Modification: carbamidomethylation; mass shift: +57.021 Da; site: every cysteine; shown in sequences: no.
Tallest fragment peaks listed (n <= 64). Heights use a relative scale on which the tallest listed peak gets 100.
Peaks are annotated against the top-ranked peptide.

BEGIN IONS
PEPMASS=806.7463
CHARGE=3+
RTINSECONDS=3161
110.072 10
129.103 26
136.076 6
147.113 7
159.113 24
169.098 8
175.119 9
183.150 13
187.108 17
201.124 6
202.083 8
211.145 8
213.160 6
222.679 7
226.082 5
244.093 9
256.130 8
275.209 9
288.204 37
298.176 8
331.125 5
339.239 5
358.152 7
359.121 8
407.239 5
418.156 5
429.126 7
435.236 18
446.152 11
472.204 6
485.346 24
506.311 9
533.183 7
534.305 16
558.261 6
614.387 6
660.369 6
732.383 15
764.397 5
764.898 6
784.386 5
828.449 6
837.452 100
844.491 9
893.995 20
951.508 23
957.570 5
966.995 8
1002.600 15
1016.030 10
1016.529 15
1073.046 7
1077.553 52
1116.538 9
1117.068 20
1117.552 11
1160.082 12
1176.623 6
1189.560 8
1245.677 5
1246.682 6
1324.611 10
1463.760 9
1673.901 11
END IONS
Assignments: 147.113 (y1 +K), 275.209 (y2 +K), 485.346 (y4 +PL), 614.387 (y5 +E), 1002.600 (y8 +PYK), 1245.677 (y10 +EN), 1463.760 (y12 +SM), 732.383 (y12++), 1673.901 (y14 +PI), 837.452 (y14++), 893.995 (y15++ +L), 951.508 (y16++ +D), 1016.030 (y17++ +E), 1073.046 (y18++ +N), 1160.082 (y20++ +SS), 187.108 (b2 +VS), 129.103 (y1-H2O), 828.449 (y14-H2O++), 169.098 (b2-H2O), 256.130 (b3-H2O), 159.113 (a2), 183.150 (LP-CO internal), 201.124 (IS internal), 202.083 (SN internal), 211.145 (LP internal), 226.082 (NE-H2O internal), 244.093 (NE internal), 331.125 (SNE internal), 339.239 (PLK internal), 359.121 (NED internal), 418.156 (SSNE internal), 446.152 (SNED internal), 472.204 (NEDL internal), 558.261 (PISME internal), 136.076 (immonium Y), 1016.529 (y17++ M+1), 1246.682 (y10 M+1)
Peptide: VSSNEDLPISMENPYKEPLKK
Conf.: very high
Elemental formula: C106H172N26O36S
Monoisotopic mass: 2417.2148 Da
Mass error: +0.9 ppm
Explained intensity: 61%
Protein match: Small ribosomal subunit protein bS18m (MRPS18C, Q9Y3D5)
Location: 44-64
Taxon: Homo sapiens
Neutral mass: 2417.217 Da
Further peaks fit a co-eluting peptide: VPTHVPVCVLGNYR (2+), giving 175.119 (y1), 298.176 (b3), 435.236 (b4), 534.305 (b5), 1077.553 (y9), 1176.623 (y10)

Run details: Material from Homo sapiens was analysed. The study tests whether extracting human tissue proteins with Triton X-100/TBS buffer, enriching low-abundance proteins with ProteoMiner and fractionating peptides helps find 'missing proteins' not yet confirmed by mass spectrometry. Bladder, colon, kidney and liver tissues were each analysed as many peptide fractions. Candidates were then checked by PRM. Sample conditions: material: kidney tissue; method: LC-MS/MS, Q Exactive HF. Frag. method: HCD.